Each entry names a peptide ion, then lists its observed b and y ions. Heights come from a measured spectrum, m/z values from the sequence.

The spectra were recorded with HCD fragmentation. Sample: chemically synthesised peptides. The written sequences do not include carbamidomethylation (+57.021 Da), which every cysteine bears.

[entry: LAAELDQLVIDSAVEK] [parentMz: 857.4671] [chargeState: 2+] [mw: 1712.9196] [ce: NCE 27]
# peak_mz	rel_int	ion
147.11	0.07	y1
185.13	0.38	b2
256.17	0.33	b3
276.16	0.16	y2
375.22	0.14	y3
385.21	0.58	b4
446.26	0.09	y4
498.29	0.19	b5
533.29	0.28	y5
551.31	0.01	y10²⁺
613.32	0.18	b6
648.32	0.49	y6
665.37	0.04	y12²⁺
729.89	0.02	y13²⁺
741.38	0.26	b7
761.40	0.86	y7
765.41	0.07	y14²⁺
800.93	0.02	y15²⁺
854.46	0.23	b8
860.47	1.00	y8
953.53	0.18	b9
973.56	0.56	y9
1066.61	0.05	b10
1101.61	0.34	y10
1181.64	0.04	b11
1216.64	0.85	y11
1268.67	0.01	b12
1329.73	0.45	y12
1339.71	0.01	b13
1438.78	0.01	b14
1458.77	0.17	y13
1529.81	0.11	y14
1567.82	0.01	b15
1600.84	0.02	y15

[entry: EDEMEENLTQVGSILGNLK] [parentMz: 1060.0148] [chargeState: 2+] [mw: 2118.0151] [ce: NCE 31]
# peak_mz	rel_int	ion
147.11	0.07	y1
245.08	0.22	b2
260.20	0.12	y2
374.12	0.54	b3
374.24	0.14	y3
431.26	0.59	y4
505.16	0.07	b4
544.35	0.47	y5
634.20	0.11	b5
657.43	0.15	y6
744.46	0.13	y7
763.25	0.08	b6
801.48	1.00	y8
877.29	0.10	b7
900.55	0.52	y9
990.37	0.09	b8
1028.61	0.25	y10
1129.66	0.82	y11
1242.74	0.24	y12
1356.78	0.18	y13
1485.83	0.16	y14
1614.87	0.10	y15

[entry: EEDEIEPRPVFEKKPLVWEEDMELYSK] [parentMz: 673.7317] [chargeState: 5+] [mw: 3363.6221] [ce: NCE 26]
# peak_mz	rel_int	ion
147.11	0.18	y1
199.11	0.03	y3²⁺
234.14	0.52	y2
255.65	0.05	y4²⁺
259.09	0.24	b2
374.12	0.07	b3
385.69	0.19	y6²⁺
397.21	0.68	y3
443.20	0.11	y7²⁺
503.16	0.06	b4
507.73	0.07	y8²⁺
510.29	0.75	y4
572.25	0.04	y9²⁺
639.33	1.00	y5
679.36	0.06	b17³⁺
741.39	0.17	b18³⁺
770.38	0.52	y6
771.36	0.22	y12²⁺
784.40	0.05	b19³⁺
865.76	0.11	b21³⁺
874.12	0.18	y21³⁺
885.40	0.75	y7
954.83	0.07	y23³⁺
1014.44	0.52	y8
1143.49	0.22	y9